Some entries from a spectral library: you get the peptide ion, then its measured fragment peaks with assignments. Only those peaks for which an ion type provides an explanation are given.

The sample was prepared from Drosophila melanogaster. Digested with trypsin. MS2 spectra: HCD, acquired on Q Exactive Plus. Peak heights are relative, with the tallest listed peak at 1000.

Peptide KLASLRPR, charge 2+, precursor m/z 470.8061
• [70.07,282] immonium P
• [84.08,1000] immonium K-NH3
• [86.10,695] immonium L/I
• [101.11,170] a1
• [157.11,104] y1-H2O
• [175.12,356] y1
• [272.17,131] y2
• [406.76,247] y7²⁺
• [461.80,166] p-H2O²⁺
• [462.29,291] p-NH3²⁺
• [699.43,225] y6
• [812.51,145] y7
Probability correct: 90%

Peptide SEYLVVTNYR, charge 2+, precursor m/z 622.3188
• [86.10,453] immonium L/I
• [87.06,49] immonium N
• [102.06,117] immonium E
• [112.09,83] immonium R-NH3
• [136.08,769] immonium Y
• [175.12,344] y1
• [185.16,54] internal LV-CO
• [189.09,242] a2
• [201.12,67] internal VT
• [213.16,63] internal LV
• [217.08,596] b2
• [249.16,233] internal YL-CO
• [277.15,184] internal YL
• [338.18,58] y2
• [362.13,55] b3-H2O
• [376.22,59] internal YLV
• [380.15,610] b3
• [452.23,78] y3
• [465.23,68] a4
• [493.23,151] b4
• [553.27,378] y4
• [574.29,34] b5-H2O
• [592.30,90] b5
• [652.34,970] y5
• [751.41,1000] y6
• [864.49,380] y7
• [1027.56,297] y8
Probability correct: 99%

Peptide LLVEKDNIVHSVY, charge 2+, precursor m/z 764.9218
• [110.07,730] immonium H
• [136.08,62] immonium Y
• [159.11,108] internal SV-CO
• [182.08,119] y1
• [187.11,197] internal SV
• [199.18,724] a2
• [201.12,77] internal VE-CO
• [207.09,64] internal HS-H2O
• [225.10,230] internal HS
• [227.18,1000] b2
• [229.12,78] internal VE
• [237.13,88] internal VH
• [240.13,155] internal EK-H2O
• [258.14,68] internal EK
• [281.15,46] y2
• [306.16,62] internal VHS-H2O
• [324.17,73] internal VHS
• [326.24,196] b3
• [357.21,43] internal VEK
• [368.18,38] y3
• [427.29,39] a4
• [455.29,91] b4
• [487.23,72] y4-H2O
• [505.24,517] y4
• [537.78,84] y9²⁺
• [581.33,484] b10²⁺
• [586.29,56] y5-H2O
• [593.30,54] y10-H2O²⁺
• [604.31,149] y5
• [615.85,747] b11-H2O²⁺
• [624.85,708] b11²⁺
• [642.83,107] y11-H2O²⁺
• [651.84,203] y11²⁺
• [665.38,460] b12-H2O²⁺
• [674.39,182] b12²⁺
• [698.41,83] b6
• [708.38,172] y12²⁺
• [755.92,197] p-H2O²⁺
• [812.45,40] b7
• [831.44,52] y7
• [925.53,154] b8
• [946.46,154] y8
• [1007.57,48] b9-NH3
• [1024.60,497] b9
• [1074.56,240] y9
• [1161.66,120] b10
• [1185.58,65] y10-H2O
• [1203.60,212] y10
• [1302.67,173] y11
Probability correct: 99%

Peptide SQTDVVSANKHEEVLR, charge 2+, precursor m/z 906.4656
• [175.12,269] y1
• [216.10,471] b2
• [387.27,252] y3
• [414.16,110] b4-H2O
• [432.17,337] b4
• [513.23,182] b5-H2O
• [531.24,523] b5
• [641.35,179] y11²⁺
• [645.36,186] y5
• [690.88,493] y12²⁺
• [748.40,203] y13²⁺
• [782.42,463] y6
• [798.92,414] y14²⁺
• [897.46,414] p-H2O²⁺
• [897.96,687] p-NH3²⁺
• [910.51,141] y7
• [1024.55,280] y8
• [1095.59,193] y9
• [1182.62,1000] y10
• [1281.70,650] y11
• [1596.84,205] y14
Probability correct: 99%

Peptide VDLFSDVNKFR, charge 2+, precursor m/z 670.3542
• [112.09,81] immonium R-NH3
• [120.08,934] immonium F
• [175.12,534] y1
• [187.11,157] a2
• [197.09,103] b2-H2O
• [215.10,450] b2
• [300.19,79] a3
• [322.19,117] y2
• [328.19,493] b3
• [433.23,118] y7²⁺
• [506.77,367] y8²⁺
• [554.30,82] y9-H2O²⁺
• [563.31,621] y9²⁺
• [564.32,164] y4
• [620.82,462] y10²⁺
• [663.39,265] y5
• [778.42,313] y6
• [848.42,76] y7-NH3
• [865.45,1000] y7
• [1012.52,630] y8
• [1125.61,117] y9
• [1240.63,106] y10
Probability correct: 99%